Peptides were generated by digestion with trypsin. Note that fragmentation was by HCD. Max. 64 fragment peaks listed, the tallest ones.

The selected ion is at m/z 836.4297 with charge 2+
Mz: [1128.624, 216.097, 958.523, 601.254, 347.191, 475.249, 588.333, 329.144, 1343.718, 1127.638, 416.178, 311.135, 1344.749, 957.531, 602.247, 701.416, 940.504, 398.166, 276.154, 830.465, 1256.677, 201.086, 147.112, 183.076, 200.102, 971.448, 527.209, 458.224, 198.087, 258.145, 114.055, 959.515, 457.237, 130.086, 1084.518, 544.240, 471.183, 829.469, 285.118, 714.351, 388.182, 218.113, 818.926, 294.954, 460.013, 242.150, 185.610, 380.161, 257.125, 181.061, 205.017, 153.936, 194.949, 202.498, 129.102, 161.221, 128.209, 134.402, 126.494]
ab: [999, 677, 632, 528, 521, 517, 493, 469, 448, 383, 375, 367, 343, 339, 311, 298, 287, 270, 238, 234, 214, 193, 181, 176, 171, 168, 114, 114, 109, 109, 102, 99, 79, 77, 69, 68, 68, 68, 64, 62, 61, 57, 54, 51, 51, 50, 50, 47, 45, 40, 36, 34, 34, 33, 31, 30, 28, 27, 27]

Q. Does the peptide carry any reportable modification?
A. Yes: carbamylation on the N-terminus.

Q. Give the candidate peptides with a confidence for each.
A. (carb)-ASQSQGIQQLLQAEK
Conf.: 0.90
Competing matches: -

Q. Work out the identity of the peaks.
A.
* 147.112 = y1
* 276.154 = y2
* 347.191 = y3
* 475.249 = y4
* 588.333 = y5
* 701.416 = y6
* 829.469 = y7
* 957.531 = y8
* 1127.638 = y10
* 602.247 = b6
* 971.448 = b9
* 129.102 = y1-H2O
* 130.086 = y1-NH3
* 258.145 = y2-H2O
* 457.237 = y4-H2O
* 458.224 = y4-NH3
* 940.504 = y8-NH3
* 311.135 = QAE-H2O internal
* 329.144 = QAE internal

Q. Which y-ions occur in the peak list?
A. y1, y2, y3, y4, y5, y6, y7, y8 and y10.

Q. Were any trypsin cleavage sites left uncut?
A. No site was missed.

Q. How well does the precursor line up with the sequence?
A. The m/z should be 836.4367 in theory, so the error is -8.3 ppm.